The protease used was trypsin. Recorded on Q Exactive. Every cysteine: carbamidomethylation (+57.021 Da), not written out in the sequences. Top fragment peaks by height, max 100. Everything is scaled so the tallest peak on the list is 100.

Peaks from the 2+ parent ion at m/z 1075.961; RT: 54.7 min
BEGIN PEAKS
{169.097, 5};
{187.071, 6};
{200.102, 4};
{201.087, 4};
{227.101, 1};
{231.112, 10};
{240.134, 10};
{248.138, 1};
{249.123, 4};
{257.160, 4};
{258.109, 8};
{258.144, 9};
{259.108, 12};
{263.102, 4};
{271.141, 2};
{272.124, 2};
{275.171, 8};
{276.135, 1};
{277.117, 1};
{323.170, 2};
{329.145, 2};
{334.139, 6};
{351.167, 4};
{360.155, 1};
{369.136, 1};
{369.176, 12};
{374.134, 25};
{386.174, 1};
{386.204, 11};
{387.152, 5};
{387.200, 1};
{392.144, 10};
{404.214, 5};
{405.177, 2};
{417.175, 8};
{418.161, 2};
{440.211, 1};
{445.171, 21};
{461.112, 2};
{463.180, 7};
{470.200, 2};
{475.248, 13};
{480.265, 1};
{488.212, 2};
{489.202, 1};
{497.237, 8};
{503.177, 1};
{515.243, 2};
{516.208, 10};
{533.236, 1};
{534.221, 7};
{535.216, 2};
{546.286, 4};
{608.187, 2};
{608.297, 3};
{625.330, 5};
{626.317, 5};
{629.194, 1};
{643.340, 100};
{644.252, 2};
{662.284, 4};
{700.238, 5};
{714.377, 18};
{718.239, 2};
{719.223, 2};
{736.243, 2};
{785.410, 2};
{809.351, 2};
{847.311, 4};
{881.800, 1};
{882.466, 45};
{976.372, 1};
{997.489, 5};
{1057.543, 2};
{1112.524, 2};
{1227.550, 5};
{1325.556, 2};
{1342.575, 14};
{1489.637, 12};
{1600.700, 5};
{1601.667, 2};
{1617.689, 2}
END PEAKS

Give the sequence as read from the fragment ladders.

Neutral precursor mass: 2149.907 Da, from m/z 1075.961 at charge 2+.

y ladder as read from the C-terminus, with water plus a proton (19.018) as the base:
y2 275.171: +256.153 = maybe K + Q; order not shown
y3 404.214: +129.043 = E
y4 475.248: +71.034 = A
y5 546.286: +71.038 = A
y6 643.340: +97.054 = P
y7 714.377: +71.037 = A
y8 785.410: +71.033 = A
y9 882.466: +97.056 = P
y10 997.489: +115.023 = D
y11 1112.524: +115.035 = D
y12 1227.550: +115.026 = D
y13 1342.575: +115.025 = D
y14 1489.637: +147.062 = F
y15 1617.689: +128.052 = Q
Between the last y ion and the whole peptide (MH+): 533.23 = a gap that this step does not resolve

Take a proton (1.007) as the start and read the b series from the N-terminus:
b2 277.117: +276.110 = maybe E + F; order not shown
b3 392.144: +115.027 = D
b4 463.180: +71.036 = A
b5 534.221: +71.041 = A
b6 662.284: +128.063 = Q
b7 809.351: +147.067 = F

Putting the steps together: (276.110 Da)DAAQFDDDDPAAPAAE(256.153 Da). This is not a full sequence.

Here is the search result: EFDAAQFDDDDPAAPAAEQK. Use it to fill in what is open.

EF accounts for the 276.110 gap (calc. 276.111).
QK accounts for the 256.153 gap (calc. 256.154).
The whole peptide comes to 2149.908 Da, against 2149.907 measured.

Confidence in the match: 0.99
Peak annotations: int(PA) (169.097) | int(DA) (187.071) | int(AQ) (200.102) | int(AE) (201.087) | int(PAA) (240.134) | int(QF-CO) (248.138) | a2+ (249.123) | y2-H2O+ (257.160) | int(EQ) (258.109) | y2-NH3+ (258.144) | b2-H2O+ (259.108) | int(FD) (263.102) | int(AAQ) (271.141) | int(AAE) (272.124) | y2+ (275.171) | int(QF) (276.135) | b2+ (277.117) | int(AEQ) (329.145) | int(FDA) (334.139) | int(PAAE) (369.176) | b3-H2O+ (374.134) | y3-H2O+ (386.204) | b3+ (392.144) | y3+ (404.214) | int(FDAA) (405.177) | b4-H2O+ (445.171) | int(DDDD) (461.112) | b4+ (463.180) | y4+ (475.248) | int(PAAEQ) (497.237) | b5-H2O+ (516.208) | b5+ (534.221) | y5+ (546.286) | y6-H2O+ (625.330) | y6-NH3+ (626.317) | y6+ (643.340) | b6+ (662.284) | y7+ (714.377) | y8+ (785.410) | b7+ (809.351) | y9+ (882.466) | y10+ (997.489) | y11+ (1112.524) | y12+ (1227.550) | y13-NH3+ (1325.556) | y13+ (1342.575) | y14+ (1489.637) | y15+ (1617.689)